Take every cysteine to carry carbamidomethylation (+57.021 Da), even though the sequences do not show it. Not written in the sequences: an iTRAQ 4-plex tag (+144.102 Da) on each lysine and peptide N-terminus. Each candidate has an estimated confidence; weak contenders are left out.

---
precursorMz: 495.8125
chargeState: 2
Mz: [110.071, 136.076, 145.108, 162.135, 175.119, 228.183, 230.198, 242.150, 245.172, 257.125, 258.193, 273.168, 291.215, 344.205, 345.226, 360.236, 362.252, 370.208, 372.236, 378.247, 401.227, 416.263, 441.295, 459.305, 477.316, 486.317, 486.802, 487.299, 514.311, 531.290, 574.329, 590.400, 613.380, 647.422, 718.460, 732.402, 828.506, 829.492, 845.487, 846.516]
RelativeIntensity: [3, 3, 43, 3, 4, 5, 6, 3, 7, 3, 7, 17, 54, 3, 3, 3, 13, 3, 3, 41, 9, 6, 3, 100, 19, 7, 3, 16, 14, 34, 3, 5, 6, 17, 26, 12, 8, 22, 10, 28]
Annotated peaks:
mz,ion
291.215,y1+ +K
378.247,y2+ +S
477.316,y3+ +V
590.400,y4+ +L
647.422,y5+ +G
718.460,y6+ +A
273.168,b1+ +Q
344.205,b2+ +A
401.227,b3+ +G
514.311,b4+ +L
613.380,b5+ +V
360.236,y2-H2O+
459.305,y3-H2O+
245.172,a1+
486.317,a4+
487.299,prec-NH3++
242.150,int(AGL)
145.108,cleaved tag
Leading candidate: QAGLVSK
Probability: 99%
PTMs: only the fixed ones; Elemental formula: C38[13C]6H79N11[15N]2O12; Calculated monoisotopic mass: 989.6113 Da; Precursor error: -0.9 ppm; Bonds covered: 6 of 6; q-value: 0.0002; Protein's organism: Mus musculus; Observed mass: 989.610 Da; Order not fixed by the main ion series: none

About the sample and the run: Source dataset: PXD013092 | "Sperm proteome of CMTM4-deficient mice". Taxonomy: Mus musculus. Experimental condition: material: sperm; itraq mix: Cmtm4 knockout and wild type. Proteolysis: trypsin. The mass spectrometer was Q Exactive.